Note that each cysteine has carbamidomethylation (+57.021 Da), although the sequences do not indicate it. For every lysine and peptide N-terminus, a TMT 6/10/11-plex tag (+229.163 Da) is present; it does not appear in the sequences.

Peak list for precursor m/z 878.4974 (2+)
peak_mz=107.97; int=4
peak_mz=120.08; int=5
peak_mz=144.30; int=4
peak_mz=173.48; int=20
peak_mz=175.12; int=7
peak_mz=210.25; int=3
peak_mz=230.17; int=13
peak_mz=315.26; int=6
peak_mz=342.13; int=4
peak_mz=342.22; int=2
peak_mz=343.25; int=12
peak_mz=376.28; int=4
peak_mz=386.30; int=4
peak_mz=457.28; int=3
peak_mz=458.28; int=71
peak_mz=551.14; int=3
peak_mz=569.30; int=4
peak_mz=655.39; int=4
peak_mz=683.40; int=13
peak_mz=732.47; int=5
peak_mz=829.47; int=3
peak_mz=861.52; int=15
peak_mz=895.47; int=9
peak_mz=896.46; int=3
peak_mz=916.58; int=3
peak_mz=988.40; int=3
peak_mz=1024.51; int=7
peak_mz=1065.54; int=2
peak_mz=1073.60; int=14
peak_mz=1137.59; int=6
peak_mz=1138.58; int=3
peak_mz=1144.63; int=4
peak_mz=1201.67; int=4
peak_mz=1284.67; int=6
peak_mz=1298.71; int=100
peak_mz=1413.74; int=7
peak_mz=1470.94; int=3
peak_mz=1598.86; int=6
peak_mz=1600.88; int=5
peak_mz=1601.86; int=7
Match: LDPGAPDELFILAR
Estimated probability: 0.99
Mods: only the fixed ones; Calculated mass: 1754.9770 Da; Error: +1.9 ppm; Matched intensity: 77%; Protein: Uncharacterized protein (CHLRE_08g358549v5, A0A2K3DG74); Species: Chlamydomonas reinhardtii; Observed mass: 1754.980 Da; Order not shown by the fragments: P6-D7, I11-A13
Peak assignments: 175.12 is y1, 732.47 is y6, 861.52 is y7, 1073.60 is y9, 1144.63 is y10, 1201.67 is y11, 1298.71 is y12, 1413.74 is y13, 343.25 is b1, 458.28 is b2, 683.40 is b5, 895.47 is b7, 1024.51 is b8, 1137.59 is b9, 1284.67 is b10, 342.22 is y3-NH3, 315.26 is a1, 342.13 is internal PDE, 120.08 is imm. F, 230.17 is whole tag

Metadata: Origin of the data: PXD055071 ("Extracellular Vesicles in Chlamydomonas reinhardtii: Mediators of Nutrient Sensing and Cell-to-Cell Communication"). The biological source of the sample is Chlamydomonas reinhardtii. Cells grown in TAP or nitrogen-free TAP under continuous light at 25 °C; extracellular vesicles isolated from culture medium and proteins analysed by LC-MS/MS on an Orbitrap Fusion. Sample details: material: extracellular vesicles from culture medium. For digestion, trypsin was used. These are HCD spectra acquired on Orbitrap Fusion.